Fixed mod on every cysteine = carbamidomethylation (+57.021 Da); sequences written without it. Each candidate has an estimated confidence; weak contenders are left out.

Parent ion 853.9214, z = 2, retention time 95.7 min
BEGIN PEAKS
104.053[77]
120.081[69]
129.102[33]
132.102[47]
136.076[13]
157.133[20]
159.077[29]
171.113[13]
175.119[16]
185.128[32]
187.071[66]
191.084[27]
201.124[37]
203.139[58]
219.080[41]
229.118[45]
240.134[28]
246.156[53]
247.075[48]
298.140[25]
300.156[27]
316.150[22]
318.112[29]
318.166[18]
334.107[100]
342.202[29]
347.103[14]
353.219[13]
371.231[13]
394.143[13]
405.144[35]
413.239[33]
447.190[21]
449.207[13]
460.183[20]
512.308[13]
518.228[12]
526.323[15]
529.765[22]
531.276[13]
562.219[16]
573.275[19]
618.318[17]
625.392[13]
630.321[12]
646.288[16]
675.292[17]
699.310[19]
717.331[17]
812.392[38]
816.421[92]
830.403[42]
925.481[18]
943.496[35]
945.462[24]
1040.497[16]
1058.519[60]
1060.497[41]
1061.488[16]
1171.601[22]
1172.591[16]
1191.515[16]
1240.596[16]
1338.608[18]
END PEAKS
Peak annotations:
132.102 → y1+
203.139 → y2+
318.166 → y3+
449.207 → y4+
371.231 → b3+
646.288 → b5+
717.331 → b6+
830.403 → b7+
943.496 → b8+
1058.519 → b9+
529.765 → b9++
1171.601 → b10+
185.128 → y2-H2O+
300.156 → y3-H2O+
518.228 → y5-H2O+
240.134 → b2-H2O+
353.219 → b3-H2O+
699.310 → b6-H2O+
812.392 → b7-H2O+
925.481 → b8-H2O+
298.140 → int DLS-H2O
316.150 → int DLS
318.112 → int MDA
334.107 → int SMD
342.202 → int ILD
347.103 → int CDA
405.144 → int SMDA
413.239 → int DAIL
447.190 → int DLSM
104.053 → Imm-M
Call: EKLCDAILDLSMDAL - 99%
Mods: only the fixed ones
Cleavages seen: 11 of 14
Cleavage: one end was not made by the enzyme

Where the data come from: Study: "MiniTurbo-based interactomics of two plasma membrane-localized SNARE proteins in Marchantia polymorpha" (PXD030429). The sample is from Marchantia polymorpha. Protease for the digest: trypsin. MS2 spectra: HCD, acquired on Q Exactive.